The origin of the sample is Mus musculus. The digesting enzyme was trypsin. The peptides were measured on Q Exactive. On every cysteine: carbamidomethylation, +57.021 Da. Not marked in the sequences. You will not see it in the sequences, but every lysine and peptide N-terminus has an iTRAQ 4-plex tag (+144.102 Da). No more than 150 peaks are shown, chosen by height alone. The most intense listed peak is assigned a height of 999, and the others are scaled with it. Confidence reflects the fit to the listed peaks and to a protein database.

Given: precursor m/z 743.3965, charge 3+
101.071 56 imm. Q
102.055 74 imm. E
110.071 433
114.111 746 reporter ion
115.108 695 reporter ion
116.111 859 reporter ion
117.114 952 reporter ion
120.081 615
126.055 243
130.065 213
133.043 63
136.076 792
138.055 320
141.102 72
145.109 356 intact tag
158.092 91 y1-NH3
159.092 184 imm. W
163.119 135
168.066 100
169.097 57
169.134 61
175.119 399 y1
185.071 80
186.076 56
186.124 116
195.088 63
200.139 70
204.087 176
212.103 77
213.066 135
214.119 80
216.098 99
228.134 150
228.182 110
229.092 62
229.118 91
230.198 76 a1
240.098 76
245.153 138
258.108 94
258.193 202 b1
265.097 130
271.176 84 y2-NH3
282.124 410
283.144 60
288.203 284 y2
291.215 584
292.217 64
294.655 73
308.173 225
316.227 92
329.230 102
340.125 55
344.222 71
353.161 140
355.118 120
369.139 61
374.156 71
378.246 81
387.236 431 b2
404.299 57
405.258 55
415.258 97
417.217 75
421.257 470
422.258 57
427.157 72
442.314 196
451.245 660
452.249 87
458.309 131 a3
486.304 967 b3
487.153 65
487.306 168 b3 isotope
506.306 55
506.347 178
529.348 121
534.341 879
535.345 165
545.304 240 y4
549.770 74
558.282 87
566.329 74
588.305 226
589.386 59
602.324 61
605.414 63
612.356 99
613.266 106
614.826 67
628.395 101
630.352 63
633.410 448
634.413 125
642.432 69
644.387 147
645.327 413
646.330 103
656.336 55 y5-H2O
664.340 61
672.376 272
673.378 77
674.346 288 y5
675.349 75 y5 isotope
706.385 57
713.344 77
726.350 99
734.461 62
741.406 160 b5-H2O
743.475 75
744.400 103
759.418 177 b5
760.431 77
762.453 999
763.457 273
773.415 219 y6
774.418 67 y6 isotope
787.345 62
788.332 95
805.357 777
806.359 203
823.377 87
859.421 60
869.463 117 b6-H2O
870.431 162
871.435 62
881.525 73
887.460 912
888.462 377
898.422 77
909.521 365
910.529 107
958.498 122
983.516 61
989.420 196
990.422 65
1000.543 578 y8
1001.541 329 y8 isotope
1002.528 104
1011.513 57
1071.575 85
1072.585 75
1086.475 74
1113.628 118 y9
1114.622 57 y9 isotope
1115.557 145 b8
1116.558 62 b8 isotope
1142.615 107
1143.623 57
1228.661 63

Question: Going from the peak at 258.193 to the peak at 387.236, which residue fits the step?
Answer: The observed gap, 129.043, agrees with the residue mass of glutamate (E), 129.043.

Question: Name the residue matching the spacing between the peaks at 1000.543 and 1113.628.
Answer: The residue matching the gap of 113.085 is leucine or isoleucine (L/I), residue mass 113.084.

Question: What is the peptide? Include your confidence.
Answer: LEVWSQNNLINVEQEIR
ID confidence: almost certain, 99%

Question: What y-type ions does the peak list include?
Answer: y1, y2, y4, y5, y6, y8 and y9.

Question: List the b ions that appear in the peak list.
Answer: b1, b2, b3, b5 and b8.